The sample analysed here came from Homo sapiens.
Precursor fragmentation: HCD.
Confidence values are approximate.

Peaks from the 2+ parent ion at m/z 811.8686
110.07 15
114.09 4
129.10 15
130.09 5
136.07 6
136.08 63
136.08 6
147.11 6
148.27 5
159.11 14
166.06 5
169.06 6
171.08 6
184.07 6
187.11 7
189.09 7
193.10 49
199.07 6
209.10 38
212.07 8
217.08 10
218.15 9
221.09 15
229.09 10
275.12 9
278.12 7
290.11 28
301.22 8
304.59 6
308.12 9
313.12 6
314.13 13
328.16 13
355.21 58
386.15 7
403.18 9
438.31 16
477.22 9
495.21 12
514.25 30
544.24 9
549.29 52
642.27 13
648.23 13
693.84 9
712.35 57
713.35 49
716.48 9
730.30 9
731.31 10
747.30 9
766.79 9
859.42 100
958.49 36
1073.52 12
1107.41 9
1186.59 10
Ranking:
#1 GYSENNVFYGHHAK (prob. 0.99)
Modified residues: none | Elemental formula: C73H99N21O22 | Monoisotopic mass: 1621.7274 Da | Mass error: -2.9 ppm | Intensity explained: 66% | Cleavages seen: 9 of 13 | Protein match: WD repeat-containing protein 1 (WDR1, O75083) | Residues: 521-534 | Protein's organism: Homo sapiens | Neutral mass: 1621.723 Da
Marked peaks: Imm-H 110.07; y(1)-H2O 129.10; y(1)-NH3 130.09; Imm-Y 136.08; y(1) 147.11; SE-CO internal 189.09; a(2) 193.10; SE-H2O internal 199.07; HA internal 209.10; SE internal 217.08; y(2) 218.15; b(2) 221.09; NN internal 229.09; HH internal 275.12; b(3)-H2O 290.11; b(3) 308.12; y(3) 355.21; GHHA internal 403.18; YGHH internal 495.21; y(5) 549.29; b(6)-NH3 648.23; y(6) 712.35; b(13)-NH3^2+ 730.30; b(7)-NH3 747.30; y(7) 859.42; y(8) 958.49